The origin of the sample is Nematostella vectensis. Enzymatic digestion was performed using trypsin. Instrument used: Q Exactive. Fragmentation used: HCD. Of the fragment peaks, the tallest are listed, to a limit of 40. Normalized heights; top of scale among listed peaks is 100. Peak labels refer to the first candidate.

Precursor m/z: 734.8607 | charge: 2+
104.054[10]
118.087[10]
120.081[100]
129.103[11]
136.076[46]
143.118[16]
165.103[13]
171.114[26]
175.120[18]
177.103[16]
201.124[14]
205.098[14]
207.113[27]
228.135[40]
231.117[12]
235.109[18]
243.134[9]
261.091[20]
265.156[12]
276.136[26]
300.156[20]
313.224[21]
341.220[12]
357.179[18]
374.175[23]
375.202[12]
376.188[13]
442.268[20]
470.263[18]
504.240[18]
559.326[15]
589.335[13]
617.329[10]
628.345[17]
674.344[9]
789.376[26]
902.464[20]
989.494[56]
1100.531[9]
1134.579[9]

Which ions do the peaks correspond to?
y1 (175.120); y3 (375.202); y5 (559.326); y6 (674.344); y7 (789.376); y8 (902.464); y9 (989.494); b2 (205.098); y10-NH3 (1100.531); a2 (177.103); DAL internal (300.156); immonium F (120.081)

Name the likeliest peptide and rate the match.
GFFQSIDDALAER
Assignment confidence: high

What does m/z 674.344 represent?
That peak, m/z 674.344, is y6: the last 6 residues (DALAER), charge 1+.

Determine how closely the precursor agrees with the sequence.
Expected m/z 734.8570; deviation +5.1 ppm.

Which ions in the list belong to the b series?
b2.